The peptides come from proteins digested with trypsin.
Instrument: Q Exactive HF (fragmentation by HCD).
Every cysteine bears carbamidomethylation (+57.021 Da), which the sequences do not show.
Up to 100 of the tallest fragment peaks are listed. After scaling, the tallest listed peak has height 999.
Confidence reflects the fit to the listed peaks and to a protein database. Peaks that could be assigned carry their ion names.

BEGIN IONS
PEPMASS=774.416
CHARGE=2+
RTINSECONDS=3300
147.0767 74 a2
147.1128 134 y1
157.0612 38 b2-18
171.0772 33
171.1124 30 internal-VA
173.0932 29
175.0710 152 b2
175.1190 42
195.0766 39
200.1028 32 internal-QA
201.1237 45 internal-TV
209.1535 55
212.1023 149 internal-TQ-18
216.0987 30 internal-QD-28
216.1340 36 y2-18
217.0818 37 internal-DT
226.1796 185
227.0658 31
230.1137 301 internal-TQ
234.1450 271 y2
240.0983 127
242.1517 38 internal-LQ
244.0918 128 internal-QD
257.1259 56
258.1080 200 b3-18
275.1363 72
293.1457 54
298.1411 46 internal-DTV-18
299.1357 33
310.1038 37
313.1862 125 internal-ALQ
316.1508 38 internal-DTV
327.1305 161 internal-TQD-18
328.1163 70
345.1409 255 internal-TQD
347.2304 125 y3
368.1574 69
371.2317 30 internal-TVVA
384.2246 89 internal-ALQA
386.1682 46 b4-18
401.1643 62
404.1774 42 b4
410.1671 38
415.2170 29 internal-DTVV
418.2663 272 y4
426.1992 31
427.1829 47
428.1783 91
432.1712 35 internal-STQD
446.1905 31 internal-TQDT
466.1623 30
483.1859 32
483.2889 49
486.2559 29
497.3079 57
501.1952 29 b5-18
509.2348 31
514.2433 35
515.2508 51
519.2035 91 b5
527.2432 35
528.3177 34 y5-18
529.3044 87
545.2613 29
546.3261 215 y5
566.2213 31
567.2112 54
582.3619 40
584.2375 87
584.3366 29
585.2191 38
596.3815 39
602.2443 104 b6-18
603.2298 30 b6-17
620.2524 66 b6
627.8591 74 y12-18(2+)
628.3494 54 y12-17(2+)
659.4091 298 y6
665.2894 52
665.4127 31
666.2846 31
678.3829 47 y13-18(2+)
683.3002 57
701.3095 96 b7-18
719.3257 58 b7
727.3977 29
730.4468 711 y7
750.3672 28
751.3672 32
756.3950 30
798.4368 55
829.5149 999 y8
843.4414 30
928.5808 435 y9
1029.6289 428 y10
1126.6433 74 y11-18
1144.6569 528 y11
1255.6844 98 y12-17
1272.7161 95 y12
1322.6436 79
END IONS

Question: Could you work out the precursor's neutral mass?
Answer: Take the m/z, subtract 1.00728, multiply what remains by 2, and you get 1546.817 Da.

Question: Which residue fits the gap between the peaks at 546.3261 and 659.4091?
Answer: With a residue mass of 113.0841, leucine or isoleucine (L/I) matches the gap of 113.0830.

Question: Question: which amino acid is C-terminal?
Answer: Lysine, symbol K.

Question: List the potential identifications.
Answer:
1. SSTQDTVVALQALSK (prob. 0.99)

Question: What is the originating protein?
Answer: Pregnancy zone protein (Pzp, Q61838), residues 1267 to 1281.

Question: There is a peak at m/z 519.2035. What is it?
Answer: m/z 519.2035 = b5; the first 5 residues (SSTQD), charge 1+.

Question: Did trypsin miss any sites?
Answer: Missed sites: 0.